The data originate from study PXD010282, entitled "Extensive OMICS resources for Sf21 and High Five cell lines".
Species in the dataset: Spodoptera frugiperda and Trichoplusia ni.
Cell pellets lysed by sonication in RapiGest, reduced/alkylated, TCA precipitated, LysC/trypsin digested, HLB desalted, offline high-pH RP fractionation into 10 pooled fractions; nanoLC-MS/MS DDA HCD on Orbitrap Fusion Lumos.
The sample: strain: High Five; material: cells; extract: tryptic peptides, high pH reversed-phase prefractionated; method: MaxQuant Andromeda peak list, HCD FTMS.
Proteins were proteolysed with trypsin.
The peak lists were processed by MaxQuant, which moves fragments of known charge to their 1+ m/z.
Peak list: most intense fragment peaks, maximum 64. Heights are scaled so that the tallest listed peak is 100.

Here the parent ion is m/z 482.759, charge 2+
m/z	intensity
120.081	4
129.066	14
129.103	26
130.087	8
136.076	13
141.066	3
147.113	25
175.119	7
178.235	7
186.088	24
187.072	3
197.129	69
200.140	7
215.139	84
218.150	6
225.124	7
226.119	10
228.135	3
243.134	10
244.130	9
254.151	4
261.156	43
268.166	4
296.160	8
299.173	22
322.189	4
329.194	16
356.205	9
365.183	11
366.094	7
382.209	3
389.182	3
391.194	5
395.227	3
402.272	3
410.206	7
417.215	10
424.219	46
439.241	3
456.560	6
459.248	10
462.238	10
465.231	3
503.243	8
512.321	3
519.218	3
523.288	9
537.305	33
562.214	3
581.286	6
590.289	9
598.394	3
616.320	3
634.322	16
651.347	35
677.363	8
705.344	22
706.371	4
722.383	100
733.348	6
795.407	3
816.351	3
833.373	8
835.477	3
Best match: EIANLYNK
P(correct): 0.99
Alternative assignments: none in contention
Modified residues: none
Matched intensity: 63%
Bonds covered: 7 of 7
Order taken from the database: none
Peak annotations:
  147.11 y1+
  261.16 y2+
  424.22 y3+
  537.31 y4+
  651.35 y5+
  722.38 y6+
  835.48 y7+
  243.13 b2+
  129.10 y1-H2O+
  130.09 y1-NH3+
  244.13 y2-NH3+
  634.32 y5-NH3+
  225.12 b2-H2O+
  296.16 b3-H2O+
  410.21 b4-H2O+
  523.29 b5-H2O+
  215.14 a2+
  186.09 internal AN
  200.14 internal NL-CO
  228.14 internal NL
  299.17 internal IAN
  462.24 internal ANLY
  136.08 Y immonium